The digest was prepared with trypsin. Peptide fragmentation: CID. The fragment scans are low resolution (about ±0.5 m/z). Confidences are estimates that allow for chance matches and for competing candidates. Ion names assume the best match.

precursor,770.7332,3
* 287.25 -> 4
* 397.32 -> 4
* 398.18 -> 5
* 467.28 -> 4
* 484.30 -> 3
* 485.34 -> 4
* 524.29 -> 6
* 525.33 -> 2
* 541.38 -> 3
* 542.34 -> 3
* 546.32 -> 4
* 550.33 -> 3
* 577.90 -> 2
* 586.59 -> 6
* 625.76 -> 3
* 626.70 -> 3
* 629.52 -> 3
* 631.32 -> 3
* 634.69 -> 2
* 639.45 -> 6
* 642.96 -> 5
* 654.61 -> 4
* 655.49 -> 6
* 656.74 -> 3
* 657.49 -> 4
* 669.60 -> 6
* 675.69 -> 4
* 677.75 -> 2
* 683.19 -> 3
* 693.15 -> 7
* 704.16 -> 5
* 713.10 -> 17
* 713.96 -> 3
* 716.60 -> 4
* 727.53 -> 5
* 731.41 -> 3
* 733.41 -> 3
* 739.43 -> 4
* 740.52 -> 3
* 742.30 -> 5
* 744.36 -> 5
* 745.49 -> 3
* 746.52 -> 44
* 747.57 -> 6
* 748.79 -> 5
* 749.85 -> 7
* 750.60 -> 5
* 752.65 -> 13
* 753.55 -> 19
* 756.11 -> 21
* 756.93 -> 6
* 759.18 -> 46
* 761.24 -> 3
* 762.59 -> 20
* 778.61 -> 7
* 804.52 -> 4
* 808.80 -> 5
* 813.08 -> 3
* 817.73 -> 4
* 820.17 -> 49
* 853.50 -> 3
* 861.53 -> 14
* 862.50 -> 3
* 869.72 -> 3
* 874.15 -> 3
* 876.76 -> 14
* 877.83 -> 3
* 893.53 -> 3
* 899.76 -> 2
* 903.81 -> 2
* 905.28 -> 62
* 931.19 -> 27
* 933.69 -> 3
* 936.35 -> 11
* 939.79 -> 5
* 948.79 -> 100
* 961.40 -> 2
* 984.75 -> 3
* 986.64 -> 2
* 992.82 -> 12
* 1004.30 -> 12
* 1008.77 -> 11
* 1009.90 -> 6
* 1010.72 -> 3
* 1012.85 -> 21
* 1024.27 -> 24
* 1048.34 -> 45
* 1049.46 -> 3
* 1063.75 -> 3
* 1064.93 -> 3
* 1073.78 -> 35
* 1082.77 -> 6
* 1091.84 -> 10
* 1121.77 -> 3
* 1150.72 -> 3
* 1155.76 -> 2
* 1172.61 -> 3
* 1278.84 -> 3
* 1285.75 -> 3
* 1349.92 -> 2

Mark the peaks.
y4 546.32
y6 +SL 746.52
y7 +D 861.53
y8 +F 1008.77
y9 +I 1121.77
y10 2+ +R 639.45
y11 2+ +F 713.10
y12 2+ +V 762.59
y13 2+ +D 820.17
y14 2+ +I 876.76
y15 2+ +G 905.28
y16 2+ +S 948.79
y17 2+ +Q 1012.85
y18 2+ +A 1048.34
y19 2+ +S 1091.84
b3 +QSA 287.25
y12-H2O 2+ 753.55
b17-H2O 2+ 931.19
b18-H2O 2+ 1024.27
b19-H2O 2+ 1073.78
y6 isotope 747.57
y7 isotope 862.50
y8 isotope 1009.90

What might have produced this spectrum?
QSAQSGIDVFRIFDSLNWVK
ID confidence: very high
Runners-up: nothing close

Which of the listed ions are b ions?
b3.